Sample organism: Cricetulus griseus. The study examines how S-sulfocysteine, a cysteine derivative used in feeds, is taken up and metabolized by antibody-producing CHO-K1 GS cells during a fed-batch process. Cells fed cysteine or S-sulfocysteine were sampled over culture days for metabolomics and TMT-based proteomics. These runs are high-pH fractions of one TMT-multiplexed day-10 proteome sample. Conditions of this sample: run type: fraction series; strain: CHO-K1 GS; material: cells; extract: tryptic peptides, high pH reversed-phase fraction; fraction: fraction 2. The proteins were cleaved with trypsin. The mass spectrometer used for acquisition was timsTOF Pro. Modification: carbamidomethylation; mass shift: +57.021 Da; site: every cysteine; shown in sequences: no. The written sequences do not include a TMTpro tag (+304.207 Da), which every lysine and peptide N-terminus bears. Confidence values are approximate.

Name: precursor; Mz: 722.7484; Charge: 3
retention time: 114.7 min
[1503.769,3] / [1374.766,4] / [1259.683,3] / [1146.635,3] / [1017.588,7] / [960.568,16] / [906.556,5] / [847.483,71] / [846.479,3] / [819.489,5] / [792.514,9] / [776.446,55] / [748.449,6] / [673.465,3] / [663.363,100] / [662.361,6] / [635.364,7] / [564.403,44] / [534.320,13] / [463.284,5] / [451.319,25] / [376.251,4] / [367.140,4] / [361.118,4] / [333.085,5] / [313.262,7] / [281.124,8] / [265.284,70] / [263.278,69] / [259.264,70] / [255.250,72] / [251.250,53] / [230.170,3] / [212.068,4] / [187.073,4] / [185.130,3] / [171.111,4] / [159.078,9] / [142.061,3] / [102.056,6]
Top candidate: ASAELALGENNEVLK
How sure: 0.99
Elemental formula: C82[13C]14H162N20[15N]4O31 | Monoisotopic mass: 2165.2189 Da | Error: +2.1 ppm | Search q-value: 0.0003 | Measured neutral mass: 2165.223 Da
Peak identities: 102.056 is immonium E, 159.078 is int(SA), 171.111 is int(LG), 185.130 is int(LA), 187.073 is int(GE), 376.251 is b1, 451.319 is y1, 463.284 is b2, 534.320 is b3, 564.403 is y2, 635.364 is a4, 663.363 is b4, 748.449 is a5, 776.446 is b5, 792.514 is y4, 819.489 is a6, 847.483 is b6, 906.556 is y5, 960.568 is b7, 1017.588 is b8, 1146.635 is b9, 1503.769 is b12